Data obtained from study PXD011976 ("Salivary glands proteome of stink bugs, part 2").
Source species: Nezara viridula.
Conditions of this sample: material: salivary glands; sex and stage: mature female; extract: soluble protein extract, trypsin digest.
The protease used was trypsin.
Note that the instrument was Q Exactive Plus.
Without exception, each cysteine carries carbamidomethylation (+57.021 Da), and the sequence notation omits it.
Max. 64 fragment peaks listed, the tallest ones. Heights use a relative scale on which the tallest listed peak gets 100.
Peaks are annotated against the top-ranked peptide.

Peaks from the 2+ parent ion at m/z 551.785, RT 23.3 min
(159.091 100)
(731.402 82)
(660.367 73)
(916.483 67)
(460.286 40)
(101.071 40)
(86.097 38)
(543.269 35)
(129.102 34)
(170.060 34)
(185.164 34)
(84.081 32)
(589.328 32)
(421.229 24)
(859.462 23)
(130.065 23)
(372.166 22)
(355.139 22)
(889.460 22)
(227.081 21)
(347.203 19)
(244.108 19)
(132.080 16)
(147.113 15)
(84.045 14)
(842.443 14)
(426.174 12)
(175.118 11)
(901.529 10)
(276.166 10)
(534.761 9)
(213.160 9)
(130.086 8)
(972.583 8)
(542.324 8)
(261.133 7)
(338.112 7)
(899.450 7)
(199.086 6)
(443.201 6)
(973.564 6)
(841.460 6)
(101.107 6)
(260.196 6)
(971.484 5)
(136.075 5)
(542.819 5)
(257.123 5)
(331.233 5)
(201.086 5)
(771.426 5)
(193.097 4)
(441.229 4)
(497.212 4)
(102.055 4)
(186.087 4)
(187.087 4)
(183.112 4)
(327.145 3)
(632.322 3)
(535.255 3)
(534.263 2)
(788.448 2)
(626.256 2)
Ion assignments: 175.118 = y1 +R, 276.166 = y2 +T, 347.203 = y3 +A, 460.286 = y4 +L, 589.328 = y5 +E, 660.367 = y6 +A, 731.402 = y7 +A, 859.462 = y8 +Q, 916.483 = y9 +G, 244.108 = b2 +WG, 372.166 = b3 +Q, 443.201 = b4 +A, 421.229 = y8-H2O(2+), 899.450 = y9-NH3, 355.139 = b3-NH3, 426.174 = b4-NH3, 497.212 = b5-NH3, 626.256 = b6-NH3, 543.269 = precursor-NH3(2+), 186.087 = int(GQ), 201.086 = int(AE), 257.123 = int(GQA), 84.045 = immonium E-H2O, 86.097 = immonium L/I, 101.071 = immonium Q, 102.055 = immonium E, 159.091 = immonium W
Best match: WGQAAELATR, 99%
Matched intensity: 64%
From protein: Coatomer subunit beta' (NEZAVI_LOCUS5957, A0A9P0ML86)
Position in protein: 666-675
Species: Nezara viridula